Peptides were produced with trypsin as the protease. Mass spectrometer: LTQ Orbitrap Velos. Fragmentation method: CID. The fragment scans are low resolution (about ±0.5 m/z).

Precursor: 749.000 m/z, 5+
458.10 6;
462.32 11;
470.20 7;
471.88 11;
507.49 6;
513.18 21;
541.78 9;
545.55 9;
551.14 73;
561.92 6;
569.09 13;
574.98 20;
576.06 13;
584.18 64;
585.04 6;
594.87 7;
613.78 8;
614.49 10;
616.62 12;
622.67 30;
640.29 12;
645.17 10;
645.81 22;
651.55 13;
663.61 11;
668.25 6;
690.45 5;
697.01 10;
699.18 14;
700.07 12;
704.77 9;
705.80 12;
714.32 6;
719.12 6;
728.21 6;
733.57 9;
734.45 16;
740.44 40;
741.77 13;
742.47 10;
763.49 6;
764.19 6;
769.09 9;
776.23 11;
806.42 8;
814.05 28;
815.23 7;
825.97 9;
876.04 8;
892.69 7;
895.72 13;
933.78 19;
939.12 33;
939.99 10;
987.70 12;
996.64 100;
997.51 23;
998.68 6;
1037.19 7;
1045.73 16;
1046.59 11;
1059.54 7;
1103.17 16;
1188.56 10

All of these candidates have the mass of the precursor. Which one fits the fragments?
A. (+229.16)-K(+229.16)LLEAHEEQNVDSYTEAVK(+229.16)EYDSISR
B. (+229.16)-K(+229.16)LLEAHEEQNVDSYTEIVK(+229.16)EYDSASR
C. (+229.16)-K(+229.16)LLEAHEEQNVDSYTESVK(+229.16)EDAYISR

Option: A; peptide: (+229.16)-K(+229.16)LLEAHEEQNVDSYTEAVK(+229.16)EYDSISR. Matched b and y ions stand at 29 for A, 24 for B and 24 for C.

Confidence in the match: very high
Identified fragments: 996.64 is y15++ | 740.44 is y6 | 939.12 is y14++ | 814.05 is y12++ | 1103.17 is y17++ | 699.18 is y10++ | 651.55 is b13+++ | 895.72 is y13++ | 462.32 is y4 | 663.61 is y9++ | 471.88 is b4++ | 769.09 is b9++ | 825.97 is b10++ | 1037.19 is y16-H2O++ | 763.49 is y11++ | 507.49 is b5++